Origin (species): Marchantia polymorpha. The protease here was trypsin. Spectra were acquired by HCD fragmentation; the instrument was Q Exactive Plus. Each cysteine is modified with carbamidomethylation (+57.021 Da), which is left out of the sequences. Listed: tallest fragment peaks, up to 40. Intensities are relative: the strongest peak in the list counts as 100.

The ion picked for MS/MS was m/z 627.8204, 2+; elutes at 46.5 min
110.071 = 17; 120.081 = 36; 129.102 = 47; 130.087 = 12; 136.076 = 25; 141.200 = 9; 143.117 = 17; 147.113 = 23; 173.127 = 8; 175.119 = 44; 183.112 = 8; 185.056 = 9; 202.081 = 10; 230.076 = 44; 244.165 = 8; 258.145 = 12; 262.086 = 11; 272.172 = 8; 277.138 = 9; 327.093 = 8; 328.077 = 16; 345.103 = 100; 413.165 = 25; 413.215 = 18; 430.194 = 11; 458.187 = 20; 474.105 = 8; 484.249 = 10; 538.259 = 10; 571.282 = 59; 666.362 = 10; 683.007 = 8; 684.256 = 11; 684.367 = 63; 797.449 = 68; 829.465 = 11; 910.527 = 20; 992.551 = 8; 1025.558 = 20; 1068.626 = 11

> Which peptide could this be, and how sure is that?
{"DNDLLLSAHEK": "confident"}

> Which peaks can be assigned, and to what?
H immonium 110.071, y1-H2O 129.102, y1-NH3 130.087, y1 147.113, a2 202.081, b2 230.076, y2-H2O 258.145, y5-H2O++ 277.138, b3-H2O 327.093, b3-NH3 328.077, b3 345.103, y3 413.215, a4 430.194, b4 458.187, y4 484.249, y6-H2O 666.362, y7 797.449, y8 910.527, y9 1025.558

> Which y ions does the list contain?
y1, y3, y4, y7, y8 and y9.